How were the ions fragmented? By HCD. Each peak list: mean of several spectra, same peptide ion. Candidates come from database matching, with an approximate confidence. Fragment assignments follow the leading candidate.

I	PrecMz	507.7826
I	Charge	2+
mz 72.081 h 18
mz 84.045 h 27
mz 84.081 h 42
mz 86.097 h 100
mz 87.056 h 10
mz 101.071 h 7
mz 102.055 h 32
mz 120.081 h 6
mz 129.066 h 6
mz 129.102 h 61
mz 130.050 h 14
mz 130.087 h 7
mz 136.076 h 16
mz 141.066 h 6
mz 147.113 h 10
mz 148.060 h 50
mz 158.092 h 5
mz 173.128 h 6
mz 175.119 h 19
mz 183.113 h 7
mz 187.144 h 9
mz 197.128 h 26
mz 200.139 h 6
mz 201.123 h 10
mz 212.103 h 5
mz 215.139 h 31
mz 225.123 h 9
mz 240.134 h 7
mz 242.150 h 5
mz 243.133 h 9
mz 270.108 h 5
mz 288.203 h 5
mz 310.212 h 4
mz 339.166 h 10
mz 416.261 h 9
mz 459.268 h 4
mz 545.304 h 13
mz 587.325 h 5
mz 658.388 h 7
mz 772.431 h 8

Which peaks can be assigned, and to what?
ion	m/z
immonium E-18	84.045
immonium L/I	86.097
immonium N	87.056
immonium Q	101.071
a1	102.055
y1-17	158.092
y1	175.119
a2	215.139
b2-18	225.123
QI internal	242.150
b2	243.133
y2	288.203
b3-18	339.166
y3	416.261
y4	545.304
y5	658.388
y6	772.431

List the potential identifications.
ELNLEQIR
Reliability: 99%

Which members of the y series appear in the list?
y1, y2, y3, y4, y5 and y6.

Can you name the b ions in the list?
b2.

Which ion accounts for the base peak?
m/z 86.097 is immonium L/I: the immonium ion of leucine or isoleucine.